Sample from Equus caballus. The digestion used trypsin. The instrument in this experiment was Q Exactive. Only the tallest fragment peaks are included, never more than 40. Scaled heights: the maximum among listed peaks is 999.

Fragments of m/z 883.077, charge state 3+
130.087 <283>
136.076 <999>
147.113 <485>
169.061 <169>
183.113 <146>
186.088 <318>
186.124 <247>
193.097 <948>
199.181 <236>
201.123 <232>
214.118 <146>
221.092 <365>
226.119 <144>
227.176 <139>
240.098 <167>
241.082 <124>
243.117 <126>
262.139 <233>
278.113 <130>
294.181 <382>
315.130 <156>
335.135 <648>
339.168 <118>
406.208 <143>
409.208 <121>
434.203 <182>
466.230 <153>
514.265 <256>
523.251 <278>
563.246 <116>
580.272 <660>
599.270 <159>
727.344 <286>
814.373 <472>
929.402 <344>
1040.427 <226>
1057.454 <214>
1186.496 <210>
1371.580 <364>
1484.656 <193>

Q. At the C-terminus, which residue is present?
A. It is lysine (K).

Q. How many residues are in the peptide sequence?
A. Number of residues: 25.

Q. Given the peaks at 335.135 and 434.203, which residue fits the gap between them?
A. Peak-to-peak difference 99.068; matches valine (V), residue mass 99.068.

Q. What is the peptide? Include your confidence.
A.
1. GYNVETDASIILGQEQDSFGGGFDK [0.99]

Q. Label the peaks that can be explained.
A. 130.087 is y1-17; 136.076 is imm Y; 147.113 is y1; 183.113 is int. SI-18; 186.088 is int. GQ; 186.124 is int. NV-28; 193.097 is a2; 199.181 is int. II-28; 201.123 is int. SI; 214.118 is int. NV; 221.092 is b2; 227.176 is int. II; 262.139 is y2; 278.113 is int. YN; 315.130 is int. GQE; 335.135 is b3; 406.208 is a4; 409.208 is y3; 434.203 is b4; 466.230 is y4; 523.251 is y5; 563.246 is b5; 580.272 is y6; 727.344 is y7; 814.373 is y8; 929.402 is y9; 1040.427 is y10-17; 1057.454 is y10; 1186.496 is y11; 1371.580 is y13; 1484.656 is y14